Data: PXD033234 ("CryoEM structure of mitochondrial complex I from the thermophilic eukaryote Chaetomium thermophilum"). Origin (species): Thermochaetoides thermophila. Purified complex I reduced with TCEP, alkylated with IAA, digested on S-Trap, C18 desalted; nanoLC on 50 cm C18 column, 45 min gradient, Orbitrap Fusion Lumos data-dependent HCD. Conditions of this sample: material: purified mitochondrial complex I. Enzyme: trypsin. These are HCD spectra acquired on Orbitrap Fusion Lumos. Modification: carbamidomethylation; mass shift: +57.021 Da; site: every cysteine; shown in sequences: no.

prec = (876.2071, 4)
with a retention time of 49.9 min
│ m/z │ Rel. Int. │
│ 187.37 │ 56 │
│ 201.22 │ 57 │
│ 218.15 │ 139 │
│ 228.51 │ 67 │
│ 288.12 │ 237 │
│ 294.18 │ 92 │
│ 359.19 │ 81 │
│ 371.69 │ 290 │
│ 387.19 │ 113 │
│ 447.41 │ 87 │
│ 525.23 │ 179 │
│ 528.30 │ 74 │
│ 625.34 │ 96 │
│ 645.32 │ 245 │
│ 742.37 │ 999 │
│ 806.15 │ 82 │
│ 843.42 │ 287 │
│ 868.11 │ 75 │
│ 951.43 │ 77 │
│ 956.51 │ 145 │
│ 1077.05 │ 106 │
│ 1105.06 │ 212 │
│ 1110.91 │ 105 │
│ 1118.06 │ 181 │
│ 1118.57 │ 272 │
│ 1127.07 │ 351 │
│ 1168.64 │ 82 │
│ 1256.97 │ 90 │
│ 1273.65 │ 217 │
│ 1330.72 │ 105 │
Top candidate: TADVVTLATHLAEETTERVNTPPVLTPPGSADAK
ID confidence: low, 60%
Interpreted peaks: y2+ at 218.15 | b3+ at 288.12 | internal PPV at 294.18 | a4+ at 359.19 | y8++ at 371.69 | b4+ at 387.19 | internal PPGSAD at 525.23 | y13++ at 625.34 | y7+ at 645.32 | y8+ at 742.37 | y9+ at 843.42 | y10+ at 956.51 | b21-H2O++ at 1118.06 | b21-NH3++ at 1118.57 | b21++ at 1127.07 | b24++ at 1273.65